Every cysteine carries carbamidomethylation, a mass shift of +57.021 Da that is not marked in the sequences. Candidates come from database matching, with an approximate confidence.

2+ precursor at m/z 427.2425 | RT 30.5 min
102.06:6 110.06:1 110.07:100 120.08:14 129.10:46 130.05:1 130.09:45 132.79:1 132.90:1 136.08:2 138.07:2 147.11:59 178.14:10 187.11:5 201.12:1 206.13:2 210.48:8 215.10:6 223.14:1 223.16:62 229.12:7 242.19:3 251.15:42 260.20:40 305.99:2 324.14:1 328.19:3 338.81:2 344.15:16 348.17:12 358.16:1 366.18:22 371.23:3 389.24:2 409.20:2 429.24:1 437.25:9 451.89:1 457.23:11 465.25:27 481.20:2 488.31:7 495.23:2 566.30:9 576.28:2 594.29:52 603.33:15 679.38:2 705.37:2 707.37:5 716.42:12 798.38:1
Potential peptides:
1) HIDVEIK | 99%
Calculated monoisotopic mass: 852.4705 Da
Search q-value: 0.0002
Neutral mass: 852.470 Da
Order not fixed by the main ion series: none
Annotation: immonium E = 102.06, immonium H = 110.07, y1-H2O = 129.10, y1-NH3 = 130.09, y1 = 147.11, internal-DV-CO = 187.11, internal-ID-CO = 201.12, internal-DV = 215.10, a2 = 223.16, internal-ID = 229.12, y2-H2O = 242.19, b2 = 251.15, y2 = 260.20, internal-IDV = 328.19, internal-DVE = 344.15, b3-H2O = 348.17, b3 = 366.18, y3-H2O = 371.23, y3 = 389.24, a4 = 437.25, internal-IDVE = 457.23, b4 = 465.25, y4 = 488.31, a5 = 566.30, b5-H2O = 576.28, b5 = 594.29, y5 = 603.33, a6 = 679.38, b6 = 707.37, y6 = 716.42

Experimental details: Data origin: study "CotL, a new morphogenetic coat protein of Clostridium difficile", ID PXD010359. The sample is from Clostridioides difficile 630. Sample details: strain: 630; material: spores; extract: total spore proteins, urea 8 M. The sample was digested using trypsin. Instrument and fragmentation method: Q Exactive HF, HCD.